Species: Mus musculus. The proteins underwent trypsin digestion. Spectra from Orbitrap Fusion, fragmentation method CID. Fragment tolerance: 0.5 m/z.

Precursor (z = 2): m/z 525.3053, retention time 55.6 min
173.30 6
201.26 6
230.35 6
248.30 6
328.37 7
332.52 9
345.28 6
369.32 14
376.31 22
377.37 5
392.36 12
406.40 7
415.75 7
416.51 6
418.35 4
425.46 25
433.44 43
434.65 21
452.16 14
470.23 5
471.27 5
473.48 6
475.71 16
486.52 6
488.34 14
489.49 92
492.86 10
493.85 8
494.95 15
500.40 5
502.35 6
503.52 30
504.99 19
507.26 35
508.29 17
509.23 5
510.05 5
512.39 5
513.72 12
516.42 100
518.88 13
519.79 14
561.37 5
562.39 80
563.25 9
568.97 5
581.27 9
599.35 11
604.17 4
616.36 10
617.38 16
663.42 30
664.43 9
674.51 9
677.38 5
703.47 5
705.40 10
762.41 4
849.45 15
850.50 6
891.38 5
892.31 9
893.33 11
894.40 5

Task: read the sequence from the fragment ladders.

The neutral mass calculated from the precursor m/z 525.3053 and charge 2+ is 1048.596 Da.

In the y series, reading runs from the C-terminus and begins at water plus a proton (19.018):
y1 376.31: +357.29 = K(+229.16)
y2 433.44: +57.13 = G
y3 562.39: +128.95 = E
y4 663.42: +101.03 = T
y5 762.41: +98.99 = V
y6 849.45: +87.04 = S
Difference between MH+ and the last y ion: 200.15 = a gap that may be A + E, or L/I + S, or T + V (this step gives no order)

Starting from a proton (1.007), the b series reads from the N-terminus:
b2 201.26: +200.25 = a gap that may be A + E, or L/I + S, or T + V (this step gives no order)
b 488.34: +287.08 = a gap that may be M + R, or T + W (this step gives no order)
b 617.38: +129.04 = E
b 674.51: +57.13 = G
The last b ion falls 357.08 short of MH+ minus water, which corresponds to K(+229.16)

What the steps support is [200.25]SVTEGK(+229.16); they leave the rest open.

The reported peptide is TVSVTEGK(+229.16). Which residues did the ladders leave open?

Gap 200.25 -> TV (200.116)
Its calculated mass is 1048.597 Da, and the precursor gives 1048.596.

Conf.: very strong, 99%
Assignments: precursor-H2O^2 = 516.42, y3 = 562.39, y2 = 433.44, y4 = 663.42, y6^2 = 425.46, y1 = 376.31, b6 = 617.38, y6 = 849.45, b4-H2O = 369.32, b5 = 488.34, b6-H2O = 599.35, y3+i = 563.25, y4+i = 664.43, y4^2 = 332.52, b7 = 674.51, b2 = 201.26, y6+i = 850.50, a2 = 173.30, y1+i = 377.37, b5-H2O = 470.23, y5 = 762.41